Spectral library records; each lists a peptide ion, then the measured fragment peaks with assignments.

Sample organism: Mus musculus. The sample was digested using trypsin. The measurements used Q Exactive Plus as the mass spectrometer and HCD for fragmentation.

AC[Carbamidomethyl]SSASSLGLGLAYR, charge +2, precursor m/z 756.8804
<peaks>
picco 110.071 int. 548;
picco 115.087 int. 159;
picco 120.081 int. 699;
picco 129.102 int. 454;
picco 130.086 int. 207;
picco 133.043 int. 110 imm C(cam);
picco 136.076 int. 394 imm Y;
picco 141.102 int. 440;
picco 147.112 int. 408;
picco 157.133 int. 124;
picco 159.091 int. 186;
picco 169.097 int. 153;
picco 171.113 int. 138 int(LG);
picco 173.092 int. 108;
picco 173.128 int. 141 int(SL-CO);
picco 175.119 int. 460 y1;
picco 183.112 int. 155 int(SL-H2O);
picco 185.164 int. 131;
picco 186.124 int. 209;
picco 197.128 int. 176;
picco 201.123 int. 444 int(SL);
picco 204.079 int. 168 a2;
picco 207.112 int. 233 int(AY-CO);
picco 215.048 int. 166;
picco 215.139 int. 105;
picco 228.098 int. 404;
picco 229.118 int. 169;
picco 232.075 int. 424 b2;
picco 235.038 int. 121;
picco 235.106 int. 161 int(AY);
picco 298.141 int. 227;
picco 326.171 int. 124;
picco 332.194 int. 134;
picco 338.182 int. 129 y2;
picco 361.197 int. 156;
picco 388.127 int. 169 b4-H2O;
picco 409.218 int. 226 y3;
picco 456.317 int. 118;
picco 522.301 int. 110 y4;
picco 577.270 int. 242;
picco 579.326 int. 401 y5;
picco 627.315 int. 151;
picco 627.814 int. 255;
picco 651.408 int. 159;
picco 692.410 int. 154 y6;
picco 704.337 int. 103;
picco 749.315 int. 219;
picco 749.425 int. 877 y7;
picco 804.386 int. 170;
picco 850.368 int. 419;
picco 862.516 int. 351 y8;
picco 921.403 int. 452;
picco 949.547 int. 479 y9;
picco 950.534 int. 108;
picco 1032.433 int. 143;
picco 1036.577 int. 999 y10;
picco 1049.455 int. 199;
picco 1070.465 int. 139;
picco 1107.620 int. 412 y11;
picco 1194.649 int. 395 y12;
picco 1214.620 int. 150;
picco 1281.678 int. 782 y13;
picco 1283.558 int. 132;
picco 1284.568 int. 133
</peaks>
Probability correct: 99%

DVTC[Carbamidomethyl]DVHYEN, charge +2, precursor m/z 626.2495
<peaks>
picco 87.056 int. 53 imm N;
picco 88.040 int. 55 a1;
picco 101.071 int. 108;
picco 102.055 int. 98 imm E;
picco 110.071 int. 281 imm H;
picco 119.081 int. 87;
picco 120.081 int. 76;
picco 127.086 int. 88;
picco 129.102 int. 178;
picco 130.086 int. 84;
picco 133.044 int. 52 imm C(cam);
picco 133.060 int. 160 y1;
picco 136.075 int. 222 imm Y;
picco 142.086 int. 56;
picco 143.117 int. 91;
picco 145.097 int. 53;
picco 147.112 int. 153;
picco 155.081 int. 76;
picco 169.096 int. 77;
picco 173.091 int. 55;
picco 175.118 int. 130;
picco 177.102 int. 112;
picco 185.164 int. 56;
picco 187.107 int. 999 a2;
picco 187.143 int. 275;
picco 199.107 int. 52;
picco 201.123 int. 68;
picco 209.090 int. 50;
picco 212.102 int. 119;
picco 215.102 int. 212 b2;
picco 215.137 int. 69;
picco 244.093 int. 56 y2-H2O;
picco 244.165 int. 53;
picco 247.108 int. 48;
picco 255.144 int. 57;
picco 265.117 int. 49;
picco 272.172 int. 91;
picco 301.129 int. 108;
picco 352.159 int. 87 int(DVH);
picco 357.249 int. 51;
picco 377.111 int. 55 int(TC[Carbamidomethyl]D);
picco 399.243 int. 68;
picco 420.186 int. 100;
picco 423.236 int. 62;
picco 430.171 int. 48 int(HYE);
picco 484.762 int. 60;
picco 512.188 int. 62 int(C[Carbamidomethyl]DVH);
picco 562.222 int. 147 y4;
picco 585.242 int. 80;
picco 613.236 int. 123;
picco 614.355 int. 112;
picco 617.293 int. 48;
picco 644.257 int. 51 y5-NH3;
picco 661.293 int. 53 y5;
picco 743.403 int. 146;
picco 776.308 int. 151 y6;
picco 814.442 int. 66;
picco 871.462 int. 50;
picco 905.339 int. 53;
picco 908.466 int. 54;
picco 936.339 int. 55 y7;
picco 1025.533 int. 62;
picco 1037.404 int. 118 y8;
picco 1038.423 int. 99
</peaks>
Probability correct: 99%

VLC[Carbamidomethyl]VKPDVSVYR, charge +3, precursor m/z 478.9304
<peaks>
picco 102.055 int. 251;
picco 110.071 int. 279;
picco 120.081 int. 999;
picco 129.102 int. 720;
picco 130.086 int. 286;
picco 133.043 int. 97 imm C(cam);
picco 136.075 int. 520 imm Y;
picco 141.102 int. 187;
picco 143.118 int. 262;
picco 147.113 int. 369;
picco 155.081 int. 94;
picco 157.097 int. 85;
picco 158.092 int. 82 y1-NH3;
picco 159.076 int. 126;
picco 169.060 int. 132;
picco 169.097 int. 196;
picco 169.133 int. 267;
picco 171.112 int. 143;
picco 175.119 int. 514 y1;
picco 185.164 int. 307 a2;
picco 187.071 int. 330;
picco 197.128 int. 145;
picco 199.180 int. 357;
picco 201.125 int. 104;
picco 213.159 int. 83 b2;
picco 227.175 int. 100;
picco 232.111 int. 278;
picco 233.165 int. 154;
picco 251.149 int. 96;
picco 258.144 int. 110;
picco 261.159 int. 160;
picco 268.165 int. 190;
picco 274.121 int. 83;
picco 284.196 int. 89;
picco 288.202 int. 477;
picco 328.702 int. 495;
picco 379.205 int. 135;
picco 389.239 int. 101;
picco 401.214 int. 555;
picco 456.253 int. 124 b8++;
picco 458.310 int. 87;
picco 460.277 int. 371;
picco 482.261 int. 89 y8++;
picco 486.229 int. 205;
picco 510.290 int. 110;
picco 524.283 int. 96 y4;
picco 559.345 int. 198;
picco 569.338 int. 232;
picco 573.336 int. 221;
picco 587.268 int. 84;
picco 599.317 int. 134;
picco 611.815 int. 129 y10++;
picco 623.352 int. 180 y5;
picco 630.392 int. 88;
picco 656.396 int. 733;
picco 668.375 int. 166;
picco 701.428 int. 130;
picco 716.418 int. 86;
picco 717.418 int. 118;
picco 730.416 int. 100;
picco 835.429 int. 595 y7;
picco 840.455 int. 122;
picco 963.523 int. 134 y8;
picco 1042.547 int. 110
</peaks>
Probability correct: 99%

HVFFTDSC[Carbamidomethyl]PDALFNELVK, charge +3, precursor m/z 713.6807
<peaks>
picco 147.113 int. 266 y1;
picco 159.091 int. 120;
picco 175.119 int. 149;
picco 183.149 int. 118;
picco 185.056 int. 101;
picco 185.092 int. 186 int(PD-CO);
picco 201.123 int. 96;
picco 209.140 int. 532 a2;
picco 211.144 int. 111;
picco 213.087 int. 695 int(PD);
picco 217.134 int. 116;
picco 233.164 int. 96;
picco 237.134 int. 629 b2;
picco 244.092 int. 179 int(NE);
picco 246.180 int. 187 y2;
picco 262.119 int. 144 int(FN);
picco 284.124 int. 491 int(PDA);
picco 307.657 int. 178 b5-H2O++;
picco 351.203 int. 126;
picco 357.177 int. 228 int(NEL);
picco 359.265 int. 150 y3;
picco 365.172 int. 111 b6-H2O++;
picco 366.193 int. 322 b3-H2O;
picco 369.215 int. 126;
picco 384.203 int. 378 b3;
picco 391.161 int. 212 int(FNE);
picco 397.209 int. 134 int(PDAL);
picco 399.683 int. 95;
picco 408.689 int. 108 b7-H2O++;
picco 417.202 int. 128;
picco 435.235 int. 116;
picco 487.217 int. 94;
picco 488.307 int. 139 y4;
picco 503.276 int. 93 a4;
picco 504.243 int. 221 int(LFNE);
picco 531.271 int. 486 b4;
picco 573.314 int. 227 y10++;
picco 602.351 int. 352 y5;
picco 614.306 int. 265 b5-H2O;
picco 615.288 int. 98;
picco 632.318 int. 284 b5;
picco 727.410 int. 103;
picco 747.345 int. 742 b6;
picco 749.420 int. 999 y6;
picco 770.335 int. 88;
picco 787.362 int. 204;
picco 789.364 int. 134;
picco 816.368 int. 407 b7-H2O;
picco 834.374 int. 324 b7;
picco 840.488 int. 184;
picco 862.503 int. 460 y7;
picco 898.537 int. 104;
picco 900.432 int. 104;
picco 933.540 int. 494 y8;
picco 959.485 int. 104;
picco 966.409 int. 139 a8;
picco 976.397 int. 258 b8-H2O;
picco 994.407 int. 347 b8;
picco 1011.592 int. 114;
picco 1048.568 int. 397 y9;
picco 1076.553 int. 107;
picco 1145.619 int. 969 y10;
picco 1147.612 int. 157;
picco 1277.529 int. 110 b11
</peaks>
Probability correct: 99%

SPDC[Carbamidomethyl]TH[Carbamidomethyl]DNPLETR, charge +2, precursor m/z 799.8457
<peaks>
picco 110.070 int. 94 imm H;
picco 129.102 int. 66;
picco 130.085 int. 39;
picco 136.075 int. 83;
picco 157.097 int. 167 a2;
picco 158.091 int. 96 y1-NH3;
picco 167.092 int. 171;
picco 175.119 int. 414 y1;
picco 185.091 int. 128 b2;
picco 213.085 int. 51 int(PD);
picco 228.133 int. 40;
picco 232.139 int. 53;
picco 242.148 int. 140;
picco 259.139 int. 56 y2-NH3;
picco 276.166 int. 999 y2;
picco 282.107 int. 140 b3-H2O;
picco 300.119 int. 209 b3;
picco 313.185 int. 44;
picco 332.191 int. 50;
picco 373.118 int. 43 int(PDC[Carbamidomethyl]);
picco 383.211 int. 39;
picco 405.207 int. 125 y3;
picco 427.229 int. 41;
picco 460.147 int. 41 b4;
picco 470.187 int. 45;
picco 519.752 int. 441 y8++;
picco 540.308 int. 52;
picco 543.186 int. 90 b5-H2O;
picco 544.215 int. 40;
picco 561.190 int. 41 b5;
picco 570.275 int. 176 y9++;
picco 572.209 int. 114;
picco 615.252 int. 45;
picco 615.344 int. 630 y5;
picco 641.285 int. 46 y10-H2O++;
picco 643.246 int. 90;
picco 650.287 int. 486 y10++;
picco 685.233 int. 44;
picco 699.289 int. 96 y11-NH3++;
picco 707.804 int. 412 y11++;
picco 712.356 int. 92 y6-NH3;
picco 727.278 int. 150 a6;
picco 729.387 int. 798 y6;
picco 737.263 int. 107 b6-H2O;
picco 745.335 int. 102;
picco 754.335 int. 51;
picco 755.276 int. 124 b6;
picco 756.329 int. 481 y12++;
picco 757.321 int. 45;
picco 782.326 int. 191;
picco 784.841 int. 104;
picco 790.843 int. 418 p-H2O++;
picco 816.412 int. 44;
picco 844.413 int. 724 y7;
picco 870.301 int. 305 b7;
picco 984.346 int. 204 b8;
picco 1038.491 int. 592 y8;
picco 1139.546 int. 279 y9;
picco 1140.528 int. 113;
picco 1194.486 int. 51 b10;
picco 1299.560 int. 153 y10;
picco 1323.526 int. 197 b11;
picco 1414.595 int. 200 y11;
picco 1415.576 int. 91
</peaks>
Probability correct: 90%